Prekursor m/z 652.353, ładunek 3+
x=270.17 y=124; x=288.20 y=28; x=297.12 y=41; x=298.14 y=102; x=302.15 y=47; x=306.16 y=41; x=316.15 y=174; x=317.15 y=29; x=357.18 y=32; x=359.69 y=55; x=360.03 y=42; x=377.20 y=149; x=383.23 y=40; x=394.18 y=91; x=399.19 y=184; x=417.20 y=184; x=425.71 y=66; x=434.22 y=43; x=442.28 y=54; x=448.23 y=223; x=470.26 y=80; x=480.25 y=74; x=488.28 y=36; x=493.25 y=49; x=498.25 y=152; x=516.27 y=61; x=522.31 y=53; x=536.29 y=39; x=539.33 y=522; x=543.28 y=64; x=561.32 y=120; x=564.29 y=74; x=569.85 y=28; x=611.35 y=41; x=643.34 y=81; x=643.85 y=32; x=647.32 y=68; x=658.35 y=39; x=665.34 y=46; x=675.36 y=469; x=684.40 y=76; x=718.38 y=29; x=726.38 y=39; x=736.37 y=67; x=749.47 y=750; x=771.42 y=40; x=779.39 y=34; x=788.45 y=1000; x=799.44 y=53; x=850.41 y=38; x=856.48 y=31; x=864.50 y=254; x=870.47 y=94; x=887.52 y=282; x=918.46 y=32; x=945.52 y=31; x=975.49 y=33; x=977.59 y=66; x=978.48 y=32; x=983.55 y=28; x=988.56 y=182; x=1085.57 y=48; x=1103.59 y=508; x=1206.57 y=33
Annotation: y7+ (749.47) | y5+ (539.33) | y8+ (864.50) | y5++ (270.17) | b3+ (394.18) | b5+ (564.29) | b6-H2O+ (647.32) | b7+ (736.37) | y9+ (977.59) | y4+ (442.28) | y5-NH3+ (522.31) | b4+ (493.25) | b6+ (665.34) | a5+ (536.29) | b8+ (850.41) | b11+ (1206.57) | int QLD (357.18) | b9+ (978.48) | y2+ (288.20)
Assignment: VM[+15.9949]FVATANQLDPIPGPLR
Confidence in the match: 0.99
PTMs: oxidation on M2
Elemental formula: C88H143N23O25S
Monoisotopic mass: 1954.0346 Da
Measured neutral mass: 1954.037 Da
Likely interfering peptide: SLDTVLNLAAMR, charge 2, m/z 652.36; its peaks: y2+ (306.16) | b3+ (316.15) | y3+ (377.20) | b4+ (417.20) | y4+ (448.23) | b5+ (516.27) | y5+ (561.32) | y6+ (675.36) | y7+ (788.45) | b8+ (856.48) | y8+ (887.52) | y9+ (988.56) | y10+ (1103.59)

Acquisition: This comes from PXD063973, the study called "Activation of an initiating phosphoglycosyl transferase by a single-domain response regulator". Species: Myxococcus xanthus DK 1622. Conditions of this sample: strain: DK1622 background; material: cells. Proteins were proteolysed with trypsin. Peptides were fragmented with HCD and the spectra were recorded on Orbitrap Exploris 480.